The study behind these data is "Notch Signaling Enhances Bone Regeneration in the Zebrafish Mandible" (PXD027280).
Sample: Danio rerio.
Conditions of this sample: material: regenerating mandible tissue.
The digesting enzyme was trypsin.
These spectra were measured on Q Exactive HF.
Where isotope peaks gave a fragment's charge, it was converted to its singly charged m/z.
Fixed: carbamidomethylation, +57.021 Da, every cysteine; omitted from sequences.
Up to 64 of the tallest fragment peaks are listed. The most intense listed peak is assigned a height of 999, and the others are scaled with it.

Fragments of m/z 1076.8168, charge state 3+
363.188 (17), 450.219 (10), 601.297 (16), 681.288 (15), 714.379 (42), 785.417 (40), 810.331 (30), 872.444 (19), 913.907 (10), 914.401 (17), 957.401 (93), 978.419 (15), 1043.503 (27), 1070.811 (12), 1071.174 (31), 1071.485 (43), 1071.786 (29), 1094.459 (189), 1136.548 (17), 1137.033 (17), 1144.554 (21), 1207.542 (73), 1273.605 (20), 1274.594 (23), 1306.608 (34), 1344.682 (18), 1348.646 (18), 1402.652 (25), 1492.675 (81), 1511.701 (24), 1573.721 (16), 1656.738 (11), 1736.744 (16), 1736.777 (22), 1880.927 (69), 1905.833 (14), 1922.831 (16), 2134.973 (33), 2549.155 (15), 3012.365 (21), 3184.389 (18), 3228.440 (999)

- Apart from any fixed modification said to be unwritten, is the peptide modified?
  Negative.

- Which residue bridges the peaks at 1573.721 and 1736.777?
  The peaks are 163.056 apart, matching tyrosine (Y) with residue mass 163.063.

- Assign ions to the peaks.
  precursor 3228.440; y9 1094.459; y8 957.401; y13 1492.675; y10 1207.542; b6 714.379; b7 785.417; y11 1306.608; b20 2134.973; y7 810.331; b10 1043.503; b13 1402.652; b23 2+ 1274.594; b16 1736.777; y27 3012.365; b11 1144.554; b12 1273.605; b8 872.444; y16 2+ iso1 914.401; y3 363.188; b15 1573.721; b5 601.297; b18 1922.831; y6 681.288; y17 2+ 978.419; b18-NH3 1905.833; precursor-H2O 3+ 1070.811; y4 450.219; y16 2+ 913.907

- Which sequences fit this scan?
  {"TDREVIASGNTEEGNYGEVIHFECASSEK": "99%"}